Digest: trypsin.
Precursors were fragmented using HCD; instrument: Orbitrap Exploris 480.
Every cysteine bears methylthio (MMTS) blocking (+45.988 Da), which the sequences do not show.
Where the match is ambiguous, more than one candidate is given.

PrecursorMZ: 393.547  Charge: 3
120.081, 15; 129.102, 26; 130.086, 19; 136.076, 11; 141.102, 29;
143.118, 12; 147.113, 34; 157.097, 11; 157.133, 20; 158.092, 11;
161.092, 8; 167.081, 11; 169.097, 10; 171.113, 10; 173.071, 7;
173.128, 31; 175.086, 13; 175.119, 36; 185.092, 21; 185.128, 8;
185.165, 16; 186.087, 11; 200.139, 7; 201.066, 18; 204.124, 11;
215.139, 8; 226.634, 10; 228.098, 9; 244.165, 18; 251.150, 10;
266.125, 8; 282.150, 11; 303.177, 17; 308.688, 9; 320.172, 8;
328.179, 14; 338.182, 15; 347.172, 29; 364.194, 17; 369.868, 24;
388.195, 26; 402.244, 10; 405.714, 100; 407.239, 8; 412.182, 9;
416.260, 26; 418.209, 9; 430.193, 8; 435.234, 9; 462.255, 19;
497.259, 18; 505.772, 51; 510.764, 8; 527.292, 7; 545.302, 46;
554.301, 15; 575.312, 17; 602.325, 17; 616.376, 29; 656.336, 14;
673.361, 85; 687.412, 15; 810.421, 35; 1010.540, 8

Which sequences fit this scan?
1. APSLHQELQR 0.99

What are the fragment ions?
175.12 (y1), 303.18 (y2), 416.26 (y3), 545.30 (y4), 673.36 (y5), 810.42 (y6), 405.71 (y6^2), 462.26 (y7^2), 1010.54 (y8), 505.77 (y8^2), 554.30 (y9^2), 369.87 (y9^3), 169.10 (b2), 158.09 (y1-NH3), 527.29 (y4-H2O), 656.34 (y5-NH3), 328.18 (y5-H2O^2), 497.26 (y8-NH3^2), 141.10 (a2), 157.10 (int PS-CO), 167.08 (int PS-H2O), 185.09 (int PS), 251.15 (int LH), 266.13 (int HQ), 320.17 (int SLH-H2O), 338.18 (int SLH), 435.23 (int PSLH)